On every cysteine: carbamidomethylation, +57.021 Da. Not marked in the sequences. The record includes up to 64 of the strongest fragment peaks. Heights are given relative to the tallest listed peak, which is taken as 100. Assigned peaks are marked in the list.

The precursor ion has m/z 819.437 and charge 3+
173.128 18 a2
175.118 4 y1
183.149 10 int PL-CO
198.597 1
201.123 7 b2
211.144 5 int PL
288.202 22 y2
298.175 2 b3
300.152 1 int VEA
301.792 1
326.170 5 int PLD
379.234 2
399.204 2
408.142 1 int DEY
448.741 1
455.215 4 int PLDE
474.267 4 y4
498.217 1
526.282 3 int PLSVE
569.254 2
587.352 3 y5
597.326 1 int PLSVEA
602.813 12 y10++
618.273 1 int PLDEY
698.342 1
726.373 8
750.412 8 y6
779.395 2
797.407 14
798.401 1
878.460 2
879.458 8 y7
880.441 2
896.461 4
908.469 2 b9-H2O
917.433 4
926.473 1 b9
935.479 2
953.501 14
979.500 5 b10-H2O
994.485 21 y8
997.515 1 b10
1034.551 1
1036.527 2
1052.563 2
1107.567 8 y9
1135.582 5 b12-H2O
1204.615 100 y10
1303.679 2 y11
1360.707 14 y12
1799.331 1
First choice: TVPLSVEAEAVGVPLDEYIADLR (very strong)
Mods: none | Molecular formula: C110H178N26O37 | Share of listed intensity explained: 80% | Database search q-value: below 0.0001 | Protein match: Uncharacterized protein (SMACR_04869, A0A8S9A0G9) | Residues the ladder does not order: T1-V2, L4-E9, A20-D21

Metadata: The sample was obtained from Sordaria macrospora. Conditions of this sample: strain: R19027 (wild type); genotype: wild type; genome: PRJNA391581; material: mycelium; time: 7 days; medium: BMM liquid medium; method: trypsin digestion, pH 8. Digest: trypsin.